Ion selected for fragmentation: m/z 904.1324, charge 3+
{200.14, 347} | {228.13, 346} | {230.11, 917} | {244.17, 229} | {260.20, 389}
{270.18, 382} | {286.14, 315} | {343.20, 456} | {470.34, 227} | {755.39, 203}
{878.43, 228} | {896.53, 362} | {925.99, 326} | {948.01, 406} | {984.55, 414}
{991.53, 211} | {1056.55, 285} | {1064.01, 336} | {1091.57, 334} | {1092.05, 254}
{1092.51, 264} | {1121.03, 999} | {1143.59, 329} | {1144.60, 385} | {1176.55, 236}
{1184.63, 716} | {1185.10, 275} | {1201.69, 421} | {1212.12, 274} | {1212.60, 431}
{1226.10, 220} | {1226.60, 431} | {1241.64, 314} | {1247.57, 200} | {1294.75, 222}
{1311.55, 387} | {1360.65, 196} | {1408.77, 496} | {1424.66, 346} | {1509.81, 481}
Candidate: TQLWASEPGTPPLPTSLPSQNPILK with a calcium ion in place of two protons (+37.947 Da); the site is not settled (low, 40%)
Peak labels: {"230.11": "b2", "260.20": "y2", "343.20": "b3", "470.34": "y4", "896.53": "y8", "1091.57": "y21^2+", "1294.75": "y12"}

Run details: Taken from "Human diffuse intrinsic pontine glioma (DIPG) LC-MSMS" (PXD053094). Sample: Homo sapiens. Experimental condition: material: anti-Flag immunoprecipitate from whole-cell lysate; extract: Flag affinity pull-down, SDS-PAGE gel bands. Protease: trypsin. The measurements used Q Exactive HF as the mass spectrometer and HCD for fragmentation.